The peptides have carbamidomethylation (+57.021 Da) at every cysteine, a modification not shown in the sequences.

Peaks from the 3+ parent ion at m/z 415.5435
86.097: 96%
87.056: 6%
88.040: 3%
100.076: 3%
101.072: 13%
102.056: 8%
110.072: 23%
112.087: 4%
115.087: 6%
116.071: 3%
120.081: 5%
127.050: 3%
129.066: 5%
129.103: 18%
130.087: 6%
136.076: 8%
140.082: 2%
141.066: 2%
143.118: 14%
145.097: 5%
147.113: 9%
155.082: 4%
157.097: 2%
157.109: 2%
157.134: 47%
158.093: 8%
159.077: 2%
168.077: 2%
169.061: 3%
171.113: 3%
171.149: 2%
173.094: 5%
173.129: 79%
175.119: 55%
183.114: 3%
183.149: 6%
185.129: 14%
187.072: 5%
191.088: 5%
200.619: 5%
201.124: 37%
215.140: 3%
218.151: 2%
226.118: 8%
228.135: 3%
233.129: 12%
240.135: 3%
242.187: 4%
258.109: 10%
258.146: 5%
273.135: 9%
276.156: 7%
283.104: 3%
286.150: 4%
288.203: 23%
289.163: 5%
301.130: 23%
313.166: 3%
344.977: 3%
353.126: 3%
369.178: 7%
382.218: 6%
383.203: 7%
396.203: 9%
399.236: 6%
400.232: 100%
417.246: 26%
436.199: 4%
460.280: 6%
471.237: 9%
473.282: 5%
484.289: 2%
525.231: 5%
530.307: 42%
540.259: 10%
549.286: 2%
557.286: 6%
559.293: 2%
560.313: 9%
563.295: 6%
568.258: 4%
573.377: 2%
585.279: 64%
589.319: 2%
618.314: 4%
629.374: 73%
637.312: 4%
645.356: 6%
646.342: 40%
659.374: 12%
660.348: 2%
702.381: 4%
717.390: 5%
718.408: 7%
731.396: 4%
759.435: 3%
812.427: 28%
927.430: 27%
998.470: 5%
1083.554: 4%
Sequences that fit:
- HYLGNPYPQR: 0.99
Mods: none
Chemical formula: C57H81N17O15
Cleavages seen: 6 of 9
Protein match: Pyridoxamine 5'-phosphate oxidase (SRIMR7_10420, A0ABY3YYX6)
Position in protein: 103-112
Taxon: Streptomyces rimosus
Identified fragments: 86.097 immonium L/I, 87.056 immonium N, 101.072 immonium Q, 110.072 immonium H, 112.087 immonium R-NH3, 136.076 immonium Y, 157.109 y1-H2O, 158.093 y1-NH3, 175.119 y1, 200.619 y3^2+, 273.135 a2, 286.150 y2-NH3, 301.130 b2, 382.218 y3-H2O, 383.203 y3-NH3, 396.203 b3-H2O, 400.232 y3, 471.237 b4, 557.286 a5, 563.295 y4, 568.258 b5-NH3, 585.279 b5, 660.348 y5

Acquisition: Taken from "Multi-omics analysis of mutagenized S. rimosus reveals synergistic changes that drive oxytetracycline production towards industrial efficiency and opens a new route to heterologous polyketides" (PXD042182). Source species: Streptomyces rimosus subsp. rimosus. Glass-bead lysis in ammonium bicarbonate, trifluoroethanol, DTT/iodoacetamide, trypsin digestion, SepPak cleanup; nanoLC C18 67 min gradient on Q Exactive Plus, data-dependent top 10 HCD; MaxQuant label-free quantification. Sample details: material: cells. Protease for the digest: trypsin. Fragment peaks have been charge-reduced to 1+ wherever their charge could be determined.